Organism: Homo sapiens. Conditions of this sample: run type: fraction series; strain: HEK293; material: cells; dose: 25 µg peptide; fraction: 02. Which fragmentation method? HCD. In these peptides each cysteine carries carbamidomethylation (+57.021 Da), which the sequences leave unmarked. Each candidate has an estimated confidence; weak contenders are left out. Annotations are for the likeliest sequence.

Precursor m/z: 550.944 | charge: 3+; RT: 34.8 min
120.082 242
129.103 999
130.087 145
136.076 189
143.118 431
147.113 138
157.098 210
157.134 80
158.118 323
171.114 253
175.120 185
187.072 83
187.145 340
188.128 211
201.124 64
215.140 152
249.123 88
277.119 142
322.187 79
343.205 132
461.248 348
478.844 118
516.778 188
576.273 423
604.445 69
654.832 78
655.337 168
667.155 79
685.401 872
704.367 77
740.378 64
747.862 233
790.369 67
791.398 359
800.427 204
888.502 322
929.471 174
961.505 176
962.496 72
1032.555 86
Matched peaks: 175.120 (y1), 461.248 (y4), 576.273 (y5), 704.367 (y6), 791.398 (y7), 961.505 (y9), 1032.555 (y10), 516.778 (y10^2), 654.832 (y12^2), 747.862 (y14^2), 157.098 (b2), 129.103 (a2), 143.118 (int. GI-CO), 171.114 (int. GI), 187.072 (int. GE), 201.124 (int. IS), 249.123 (int. EF-CO), 277.119 (int. EF), 120.082 (Imm-F)
Candidate: GVGEFEAGISKN[+0.9840]GQTR, probability 0.98
Mods: deamidation on N12 | Backbone bonds with an ion: 9 of 15 | Precursor neutral mass: 1649.810 Da | Residues the ladder does not order: G1-V2, G3-E4, F5-E6, G8-I9, G13-T15